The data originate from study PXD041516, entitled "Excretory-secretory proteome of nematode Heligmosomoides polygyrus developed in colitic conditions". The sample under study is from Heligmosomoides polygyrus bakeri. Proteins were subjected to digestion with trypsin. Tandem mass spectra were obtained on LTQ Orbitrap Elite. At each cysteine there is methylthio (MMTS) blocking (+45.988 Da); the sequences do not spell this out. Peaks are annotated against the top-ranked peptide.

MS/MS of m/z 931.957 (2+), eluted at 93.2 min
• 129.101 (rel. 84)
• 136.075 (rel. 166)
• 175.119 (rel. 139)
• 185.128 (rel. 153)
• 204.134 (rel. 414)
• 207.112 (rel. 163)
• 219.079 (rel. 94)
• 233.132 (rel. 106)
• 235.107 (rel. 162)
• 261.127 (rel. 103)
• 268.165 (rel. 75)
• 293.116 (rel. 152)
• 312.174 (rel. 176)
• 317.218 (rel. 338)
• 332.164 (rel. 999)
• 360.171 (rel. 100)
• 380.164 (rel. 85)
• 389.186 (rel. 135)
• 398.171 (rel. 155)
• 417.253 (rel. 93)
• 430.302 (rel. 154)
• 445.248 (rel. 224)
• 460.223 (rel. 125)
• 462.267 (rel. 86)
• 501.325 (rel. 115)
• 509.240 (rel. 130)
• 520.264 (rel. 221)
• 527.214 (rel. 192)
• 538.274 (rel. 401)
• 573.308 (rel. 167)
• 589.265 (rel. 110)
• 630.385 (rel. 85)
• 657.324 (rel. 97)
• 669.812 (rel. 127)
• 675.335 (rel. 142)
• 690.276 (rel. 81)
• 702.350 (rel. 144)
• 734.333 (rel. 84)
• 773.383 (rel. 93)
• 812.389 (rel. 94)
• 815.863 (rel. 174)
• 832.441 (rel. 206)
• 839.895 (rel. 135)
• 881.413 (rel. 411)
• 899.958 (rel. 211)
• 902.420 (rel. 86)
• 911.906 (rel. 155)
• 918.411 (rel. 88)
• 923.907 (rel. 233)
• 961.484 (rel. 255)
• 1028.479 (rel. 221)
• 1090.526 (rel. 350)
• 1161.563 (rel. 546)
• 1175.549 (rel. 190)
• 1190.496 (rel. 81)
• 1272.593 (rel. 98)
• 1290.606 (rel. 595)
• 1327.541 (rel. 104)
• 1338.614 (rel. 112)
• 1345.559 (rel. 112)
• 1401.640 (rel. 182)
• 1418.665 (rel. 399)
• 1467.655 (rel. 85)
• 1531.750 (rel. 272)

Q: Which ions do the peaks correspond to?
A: 204.134 -> y2 +GK, 317.218 -> y3 +L, 430.302 -> y4 +L, 630.385 -> y6 +EA, 832.441 -> y8 +SD, 961.484 -> y9 +E, 1090.526 -> y10 +E, 1161.563 -> y11 +A, 1290.606 -> y12 +E, 1418.665 -> y13 +Q, 1531.750 -> y14 +L, 839.895 -> y15^2 +M(ox), 185.128 -> b2 +IA, 332.164 -> b3 +M(ox), 445.248 -> b4 +L, 573.308 -> b5 +Q, 702.350 -> b6 +E, 773.383 -> b7 +A, 129.101 -> y1-18, 1272.593 -> y12-18, 1401.640 -> y13-17, 268.165 -> b3-64, 417.253 -> a4, 899.958 -> precursor-64^2, 219.079 -> int(AM(ox)), 233.132 -> int(M(ox)L-28), 261.127 -> int(M(ox)L), 389.186 -> int(M(ox)LQ), 460.223 -> int(AM(ox)LQ)

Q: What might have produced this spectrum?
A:
1) IAM(ox)LQEAEESDEALLGK (prob. 0.99)

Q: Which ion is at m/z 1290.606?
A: For m/z 1290.606, the assignment is y12: the last 12 residues (EAEESDEALLGK), charge 1+.

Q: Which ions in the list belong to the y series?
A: y2, y3, y4, y6, y8, y9, y10, y11, y12, y13, y14 and y15.

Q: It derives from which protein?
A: HIT domain-containing protein (A0A183GJ95), residues 75 to 91; the same sequence is also encoded elsewhere (other genes: 1).

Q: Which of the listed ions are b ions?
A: b2, b3, b4, b5, b6 and b7.